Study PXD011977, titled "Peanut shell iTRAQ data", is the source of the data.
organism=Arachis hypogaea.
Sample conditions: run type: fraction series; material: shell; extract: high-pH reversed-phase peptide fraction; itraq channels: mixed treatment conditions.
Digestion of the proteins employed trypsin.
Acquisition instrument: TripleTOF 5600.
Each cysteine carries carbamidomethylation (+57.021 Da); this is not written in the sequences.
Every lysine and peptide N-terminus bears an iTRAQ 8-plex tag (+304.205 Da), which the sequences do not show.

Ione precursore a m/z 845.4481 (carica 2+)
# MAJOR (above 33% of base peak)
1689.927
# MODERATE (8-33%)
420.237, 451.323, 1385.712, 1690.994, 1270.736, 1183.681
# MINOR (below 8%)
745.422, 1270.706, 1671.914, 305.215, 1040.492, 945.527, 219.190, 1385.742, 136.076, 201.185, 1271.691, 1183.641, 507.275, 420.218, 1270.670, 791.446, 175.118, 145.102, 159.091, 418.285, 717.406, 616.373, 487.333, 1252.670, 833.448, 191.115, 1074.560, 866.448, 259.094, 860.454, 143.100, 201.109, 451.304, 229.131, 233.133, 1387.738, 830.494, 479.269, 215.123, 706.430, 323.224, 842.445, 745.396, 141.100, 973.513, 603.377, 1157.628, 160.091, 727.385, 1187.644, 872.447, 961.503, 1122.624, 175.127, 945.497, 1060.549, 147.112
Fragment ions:
  175.12 y1
  616.37 y6
  745.42 y7
  860.45 y8
  973.51 y9
  1183.68 y11
  1270.71 y12
  420.24 b1
  507.28 b2
  717.41 b4
  830.49 b5
  945.53 b6
  1074.56 b7
  1187.64 b8
  229.13 y2-NH3
  727.39 y7-H2O
  842.45 y8-H2O
  1252.67 y12-H2O
  479.27 a2
  1689.93 p
  305.22 whole tag
  1271.69 y12+i
Peptide candidates:
- DSPLLDEISGIAR [0.99]
Mods: only the fixed ones; Elemental formula: C66[13C]7H124N19[15N]O25; Explained intensity: 54%; Backbone bonds with an ion: 8 of 12; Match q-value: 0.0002; Observed mass: 1688.882 Da; Order not shown by the fragments: P3-L4, S9-A12